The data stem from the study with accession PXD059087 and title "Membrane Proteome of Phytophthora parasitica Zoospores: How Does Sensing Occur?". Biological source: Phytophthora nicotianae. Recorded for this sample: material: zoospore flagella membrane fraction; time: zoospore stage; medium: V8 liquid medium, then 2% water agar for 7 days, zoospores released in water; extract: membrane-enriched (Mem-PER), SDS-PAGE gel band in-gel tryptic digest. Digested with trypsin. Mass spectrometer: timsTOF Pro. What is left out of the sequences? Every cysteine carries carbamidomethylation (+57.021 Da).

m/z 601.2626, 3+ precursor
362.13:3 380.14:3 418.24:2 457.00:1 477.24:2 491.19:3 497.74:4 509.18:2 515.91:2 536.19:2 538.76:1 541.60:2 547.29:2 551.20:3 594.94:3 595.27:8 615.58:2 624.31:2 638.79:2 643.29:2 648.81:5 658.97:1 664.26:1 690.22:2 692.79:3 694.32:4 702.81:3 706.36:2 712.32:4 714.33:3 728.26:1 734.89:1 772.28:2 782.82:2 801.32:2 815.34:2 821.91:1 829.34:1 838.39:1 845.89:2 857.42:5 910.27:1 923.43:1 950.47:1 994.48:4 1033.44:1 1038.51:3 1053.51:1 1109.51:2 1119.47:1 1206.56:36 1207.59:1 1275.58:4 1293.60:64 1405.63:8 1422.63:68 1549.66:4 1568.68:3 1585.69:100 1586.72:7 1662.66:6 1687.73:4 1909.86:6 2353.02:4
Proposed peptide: DTYESPDHYFEKDR
Match probability: 99%
Not ruled out: n/a
Molecular formula: C79H108N20O29; Error: +3.8 ppm; Matched intensity: 75%; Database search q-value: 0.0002; Peptide ends: one end was not made by the enzyme; Residues the ladder does not order: D1-T2, Y9-F10, K12-R14
Explained peaks: [(362.13, "b3-H2O"), (380.14, "b3"), (418.24, "y3"), (491.19, "b4-H2O"), (497.74, "y7++"), (509.18, "b4"), (547.29, "y4"), (595.27, "y9-NH3++"), (638.79, "y10-NH3++"), (702.81, "y11-H2O++"), (857.42, "y6"), (994.48, "y7"), (1109.51, "y8"), (1206.56, "y9"), (1275.58, "y10-H2O"), (1293.60, "y10"), (1405.63, "y11-NH3"), (1422.63, "y11"), (1568.68, "y12-NH3"), (1585.69, "y12")]